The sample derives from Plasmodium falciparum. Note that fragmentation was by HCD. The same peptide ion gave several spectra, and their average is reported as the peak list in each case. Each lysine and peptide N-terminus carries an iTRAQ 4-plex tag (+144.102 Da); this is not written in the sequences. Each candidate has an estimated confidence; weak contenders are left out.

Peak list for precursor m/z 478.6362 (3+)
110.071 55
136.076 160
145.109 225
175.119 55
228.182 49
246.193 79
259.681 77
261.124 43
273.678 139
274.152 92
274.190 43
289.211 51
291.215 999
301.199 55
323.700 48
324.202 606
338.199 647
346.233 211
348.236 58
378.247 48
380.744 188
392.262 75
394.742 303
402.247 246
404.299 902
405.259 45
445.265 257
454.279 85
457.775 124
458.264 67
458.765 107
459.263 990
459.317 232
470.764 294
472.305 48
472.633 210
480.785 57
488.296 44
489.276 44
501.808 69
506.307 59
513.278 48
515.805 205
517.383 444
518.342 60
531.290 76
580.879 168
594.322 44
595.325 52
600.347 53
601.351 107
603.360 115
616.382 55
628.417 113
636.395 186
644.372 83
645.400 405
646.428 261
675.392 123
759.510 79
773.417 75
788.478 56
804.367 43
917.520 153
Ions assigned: 291.215 = y1+ +K; 404.299 = y2+ +I; 517.383 = y3+ +I; 646.428 = y4+ +E; 759.510 = y5+ +L; 580.879 = y7++ +KE; 274.152 = b1+ +E; 273.678 = b2++ +K; 675.392 = b3+ +E; 338.199 = b3++; 788.478 = b4+ +L; 394.742 = b4++; 917.520 = b5+ +E; 459.263 = b5++; 515.805 = b6++ +I; 274.190 = y1-NH3+; 628.417 = y4-H2O+; 472.633 = p-H2O+++; 402.247 = internal KE; 644.372 = internal KELE; 145.109 = whole tag
Best hit: EKELEIIK
How sure: 0.99
Modified residues: only the fixed ones | Chemical formula: C57[13C]9H116N13[15N]3O18 | Monoisotopic mass: 1432.8867 Da | Order not shown by the fragments: none